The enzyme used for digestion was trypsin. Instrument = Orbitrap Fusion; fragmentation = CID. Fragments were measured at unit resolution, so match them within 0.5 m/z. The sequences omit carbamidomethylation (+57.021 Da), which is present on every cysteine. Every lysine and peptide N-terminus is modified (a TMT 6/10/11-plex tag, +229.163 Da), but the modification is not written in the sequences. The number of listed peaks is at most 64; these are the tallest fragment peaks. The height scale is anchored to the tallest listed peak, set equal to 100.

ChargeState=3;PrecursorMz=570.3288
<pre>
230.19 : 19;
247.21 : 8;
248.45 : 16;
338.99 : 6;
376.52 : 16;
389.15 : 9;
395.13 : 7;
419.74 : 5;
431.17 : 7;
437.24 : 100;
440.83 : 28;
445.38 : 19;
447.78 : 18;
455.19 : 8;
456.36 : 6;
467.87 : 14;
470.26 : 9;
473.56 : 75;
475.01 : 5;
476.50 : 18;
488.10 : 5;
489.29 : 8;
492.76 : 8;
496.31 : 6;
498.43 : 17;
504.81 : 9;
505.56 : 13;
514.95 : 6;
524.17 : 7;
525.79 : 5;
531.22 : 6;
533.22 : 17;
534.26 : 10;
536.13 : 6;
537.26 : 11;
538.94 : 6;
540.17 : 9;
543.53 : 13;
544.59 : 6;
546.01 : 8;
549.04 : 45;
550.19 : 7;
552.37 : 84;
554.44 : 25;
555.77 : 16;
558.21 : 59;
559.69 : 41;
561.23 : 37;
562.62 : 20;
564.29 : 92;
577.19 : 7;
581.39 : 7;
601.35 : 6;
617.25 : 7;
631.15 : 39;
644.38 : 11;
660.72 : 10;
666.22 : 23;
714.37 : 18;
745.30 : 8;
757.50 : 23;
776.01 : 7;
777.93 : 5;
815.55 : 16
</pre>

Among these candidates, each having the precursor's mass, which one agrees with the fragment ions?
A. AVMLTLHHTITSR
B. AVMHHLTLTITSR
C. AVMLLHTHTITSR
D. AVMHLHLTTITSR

AVMLLHTHTITSR, choice C.

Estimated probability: 95%
Assignments: y11(3+) (437.24), b6(2+) (447.78), b7(2+) (498.43), y9(2+) (533.22), p-18(3+) (564.29), b4 (644.38), y6 (714.37), b5 (757.50), y7 (815.55)